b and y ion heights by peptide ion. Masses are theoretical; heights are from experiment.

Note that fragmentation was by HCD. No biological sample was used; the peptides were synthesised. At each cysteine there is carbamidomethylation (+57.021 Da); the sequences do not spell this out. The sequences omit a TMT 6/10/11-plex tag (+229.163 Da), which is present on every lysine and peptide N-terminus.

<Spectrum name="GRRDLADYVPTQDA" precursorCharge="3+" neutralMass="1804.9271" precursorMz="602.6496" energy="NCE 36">
<mz_values>205.082 300.201 333.140 357.714 449.775 507.288 531.241 588.820 638.354 686.880 737.404 801.433 858.947</mz_values>
<intensity_values>0.140 0.020 0.030 0.040 0.030 1.000 0.100 0.690 0.770 0.040 0.090 0.060 0.030</intensity_values>
<label>"y2" "b3++" "y3" "b4++" "b6++" "b7++" "y5" "b8++" "b9++" "b10++" "b11++" "b12++" "b13++"</label>
</Spectrum>

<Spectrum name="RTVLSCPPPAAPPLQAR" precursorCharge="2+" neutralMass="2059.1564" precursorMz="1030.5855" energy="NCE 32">
<mz_values>175.119 246.156 374.215 386.271 487.319 509.296 557.822 570.823 584.352 586.387 619.350 654.868 681.404 690.387 699.471 738.913 752.441 786.503 823.478 843.982 908.011 920.531 946.534 1017.584 1043.587 1114.637 1237.693 1274.667 1308.730 1361.699 1379.767 1474.783 1573.852 1674.900 1686.956 1886.052</mz_values>
<intensity_values>0.560 0.070 0.070 0.210 0.070 0.040 0.030 0.170 0.070 0.050 0.060 0.270 0.570 0.320 0.060 0.060 0.130 0.080 0.050 0.020 0.050 0.130 0.190 0.240 0.080 1.000 0.020 0.180 0.160 0.250 0.510 0.160 0.090 0.190 0.020 0.130</intensity_values>
<label>"y1" "y2" "y3" "b1" "b2" "y10++" "y11++" "b8++" "y5" "b3" "b9++" "b10++" "y6" "b11++" "b4" "b12++" "y7" "b5" "y8" "b14++" "b15++" "y9" "b6" "y10" "b7" "y11" "b9" "y12" "b10" "y13" "b11" "y14" "y15" "y16" "b14" "b16"</label>
</Spectrum>

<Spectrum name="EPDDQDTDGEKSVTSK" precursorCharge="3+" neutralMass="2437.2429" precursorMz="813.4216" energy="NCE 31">
<mz_values>332.216 359.213 376.276 456.266 463.308 554.361 564.355 571.292 618.882 647.393 663.424 686.319 704.906 750.456 755.430 812.943 814.378</mz_values>
<intensity_values>0.040 0.720 0.130 0.020 0.100 0.200 0.190 0.240 0.030 1.000 0.090 0.310 0.050 0.140 0.340 0.130 0.030</intensity_values>
<label>"y4++" "b1" "y1" "b2" "y2" "y6++" "y3" "b3" "y7++" "y8++" "y4" "b4" "y9++" "y5" "y10++" "y11++" "b5"</label>
</Spectrum>

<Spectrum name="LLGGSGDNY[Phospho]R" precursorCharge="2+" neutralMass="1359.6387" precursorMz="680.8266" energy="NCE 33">
<mz_values>175.119 343.254 418.149 456.338 509.703 513.360 532.192 570.381 647.219 657.413 704.240 714.435 791.272 829.462 848.293 905.315 943.505 1018.399 1186.534</mz_values>
<intensity_values>0.290 0.920 0.060 0.570 0.010 0.180 1.000 0.140 0.040 0.150 0.110 0.100 0.080 0.650 0.120 0.430 0.140 0.410 0.130</intensity_values>
<label>"y1" "b1" "y2" "b2" "y9++" "b3" "y3" "b4" "y4" "b5" "y5" "b6" "y6" "b7" "y7" "y8" "b8" "y9" "b9"</label>
</Spectrum>